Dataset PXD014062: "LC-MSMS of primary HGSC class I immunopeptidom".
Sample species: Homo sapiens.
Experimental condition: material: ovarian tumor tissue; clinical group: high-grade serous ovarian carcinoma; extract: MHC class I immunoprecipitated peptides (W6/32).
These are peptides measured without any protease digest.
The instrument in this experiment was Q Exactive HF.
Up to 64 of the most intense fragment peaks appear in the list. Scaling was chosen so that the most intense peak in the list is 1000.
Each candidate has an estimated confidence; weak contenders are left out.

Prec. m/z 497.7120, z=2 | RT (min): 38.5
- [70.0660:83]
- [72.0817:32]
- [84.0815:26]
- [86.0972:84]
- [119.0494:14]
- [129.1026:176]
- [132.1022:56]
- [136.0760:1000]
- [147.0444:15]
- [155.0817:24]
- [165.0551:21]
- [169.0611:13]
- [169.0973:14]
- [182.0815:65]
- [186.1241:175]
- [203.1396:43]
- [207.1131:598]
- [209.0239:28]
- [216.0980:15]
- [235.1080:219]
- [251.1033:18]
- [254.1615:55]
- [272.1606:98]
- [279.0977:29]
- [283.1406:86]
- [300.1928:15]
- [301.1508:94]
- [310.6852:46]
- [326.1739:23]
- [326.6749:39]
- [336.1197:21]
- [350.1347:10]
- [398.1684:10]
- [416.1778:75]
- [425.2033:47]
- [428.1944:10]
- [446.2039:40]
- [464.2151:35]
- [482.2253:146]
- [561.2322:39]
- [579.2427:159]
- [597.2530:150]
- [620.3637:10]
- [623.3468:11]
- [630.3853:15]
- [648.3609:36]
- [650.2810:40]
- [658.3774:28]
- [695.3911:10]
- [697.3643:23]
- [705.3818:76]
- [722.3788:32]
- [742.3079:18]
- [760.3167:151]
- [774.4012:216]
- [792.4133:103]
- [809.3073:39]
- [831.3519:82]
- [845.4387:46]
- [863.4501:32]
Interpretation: YAYDGKDY
Probability correct: 99%
Not ruled out: none in contention
Mods: none; Theoretical neutral mass: 993.4080 Da; Mass error: +1.5 ppm; Intensity explained: 63%; Bond coverage: 6 of 7; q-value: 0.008; Precursor neutral mass: 993.409 Da
What each peak is:
- 136.0760: Y immonium
- 207.1131: a2
- 235.1080: b2
- 186.1241: int(GK)
- 579.2427: y5-H2O
- 760.3167: y6
- 597.2530: y5
- 482.2253: y4
- 301.1508: int(DGK)
- 831.3519: y7
- 416.1778: y7++
- 182.0815: y1
- 425.2033: y3
- 464.2151: y4-H2O
- 279.0977: y2-H2O
- 84.0815: K-NH3 immonium
- 336.1197: int(YDG)
- 742.3079: y6-H2O
- 350.1347: int(AYD)
- 398.1684: b3